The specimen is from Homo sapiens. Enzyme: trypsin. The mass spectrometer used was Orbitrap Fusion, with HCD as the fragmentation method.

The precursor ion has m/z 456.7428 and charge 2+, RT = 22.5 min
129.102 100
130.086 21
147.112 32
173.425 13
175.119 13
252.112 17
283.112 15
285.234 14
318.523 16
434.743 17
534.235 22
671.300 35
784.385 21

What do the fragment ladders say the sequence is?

The precursor, m/z 456.7428 with charge state 2+, has neutral mass 911.471 Da.

y series, C-terminal end first, starting from the mass of water plus a proton (19.018):
y1 147.112: +128.094 = K
y 534.235: +387.123 = an unread stretch
y 671.300: +137.065 = H
y 784.385: +113.085 = L/I
Going from the last y ion to the whole peptide (MH+): 128.09 = K

Reading, N- to C-terminus: KLH[gap 387.123]K (unresolved stretches are given as masses). Each L may be isoleucine.

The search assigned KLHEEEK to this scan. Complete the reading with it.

EEE accounts for the 387.123 gap (calc. 387.128).
Calculated mass 911.471 Da; observed 911.471 Da.

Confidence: high
What each peak is:
y1-H2O 129.102
y5 671.300
y1 147.112
y4 534.235
y1-NH3 130.086
y6 784.385